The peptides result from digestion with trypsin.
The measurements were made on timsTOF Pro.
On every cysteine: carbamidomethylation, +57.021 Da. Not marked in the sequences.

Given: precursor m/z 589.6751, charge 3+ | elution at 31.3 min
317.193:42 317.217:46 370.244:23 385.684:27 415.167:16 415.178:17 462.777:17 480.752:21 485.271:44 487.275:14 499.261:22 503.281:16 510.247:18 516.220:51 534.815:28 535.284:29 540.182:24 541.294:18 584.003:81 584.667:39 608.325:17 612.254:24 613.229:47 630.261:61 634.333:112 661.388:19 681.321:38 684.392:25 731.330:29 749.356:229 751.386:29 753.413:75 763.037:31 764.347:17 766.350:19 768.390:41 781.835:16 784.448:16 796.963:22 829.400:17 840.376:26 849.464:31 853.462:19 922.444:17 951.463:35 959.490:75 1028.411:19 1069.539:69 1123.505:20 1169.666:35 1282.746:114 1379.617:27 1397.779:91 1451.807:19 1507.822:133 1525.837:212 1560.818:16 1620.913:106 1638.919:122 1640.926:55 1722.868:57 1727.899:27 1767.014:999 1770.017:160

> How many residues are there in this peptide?
A total of 16 residues.

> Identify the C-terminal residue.
Lysine [K].

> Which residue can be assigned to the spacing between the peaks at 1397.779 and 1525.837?
Difference 128.058, in line with glutamine (Q) (residue mass 128.059).

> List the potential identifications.
KLQDLTGARPQLEGLK
Certainty: confident, 99%

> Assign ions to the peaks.
1767.014 -> p | 1525.837 -> y14 | 1507.822 -> b14 | 1638.919 -> y15 | 1282.746 -> y12 | 1620.913 -> b15 | 1397.779 -> y13 | 584.003 -> p-NH3^3+ | 317.217 -> y3 | 485.271 -> b4 | 1169.666 -> y11 | 534.815 -> y10^2+ | 370.244 -> b3 | 661.388 -> b12^2+ | 784.448 -> y7

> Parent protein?
Acylamino-acid-releasing enzyme (CCNA_03355, A0A0H3CC42), residues 391 to 406.

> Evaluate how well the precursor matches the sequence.
The computed m/z is 589.6756; the error is therefore -0.9 ppm.

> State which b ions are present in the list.
b3, b4, b12, b14 and b15.

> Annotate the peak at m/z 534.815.
The peak at m/z 534.815 is the ion y10^2+, which here means the last 10 residues (GARPQLEGLK), charge 2+.